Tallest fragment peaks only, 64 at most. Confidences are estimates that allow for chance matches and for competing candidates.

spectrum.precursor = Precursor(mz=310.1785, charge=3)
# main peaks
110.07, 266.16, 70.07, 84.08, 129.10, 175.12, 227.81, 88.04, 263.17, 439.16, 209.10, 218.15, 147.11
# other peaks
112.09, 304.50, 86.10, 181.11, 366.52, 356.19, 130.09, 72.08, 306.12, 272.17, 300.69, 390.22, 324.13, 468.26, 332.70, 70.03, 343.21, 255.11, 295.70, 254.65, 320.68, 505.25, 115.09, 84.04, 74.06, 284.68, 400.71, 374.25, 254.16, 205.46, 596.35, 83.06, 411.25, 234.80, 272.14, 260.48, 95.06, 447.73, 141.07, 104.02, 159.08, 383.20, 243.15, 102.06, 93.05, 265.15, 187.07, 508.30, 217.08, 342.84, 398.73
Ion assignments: 70.07 -> imm. P, 84.08 -> imm. K-NH3, 129.10 -> y_1-H2O, 88.04 -> a_1, 218.15 -> y_2, 147.11 -> y_1, 112.09 -> imm. R-NH3, 304.50 -> parent-NH3^3, 356.19 -> b_6^2, 130.09 -> y_1-NH3, 72.08 -> imm. V, 343.21 -> y_6^2, 74.06 -> y_1^2, 596.35 -> b_5, 383.20 -> b_3-NH3, 265.15 -> y_5^2
Best candidate: DKRPVDAK
Confidence in the match: confident, 99%
Calculated mass: 927.5138 Da | Precursor error: -0.1 ppm | Share of listed intensity explained: 34% | Bonds covered: 5 of 7 | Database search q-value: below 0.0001 | Source protein: Elongin-A (ELOA, Q14241) | Neutral mass: 927.514 Da | Residues whose order the peaks leave open: D1-K2, P4-V5

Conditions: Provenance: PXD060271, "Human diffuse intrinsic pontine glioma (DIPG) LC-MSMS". Source organism: Homo sapiens. Sample conditions: material: cells; extract: anti-Flag immunoprecipitation. Protein digestion was performed with trypsin. The instrument was Q Exactive HF, and the fragmentation method was HCD.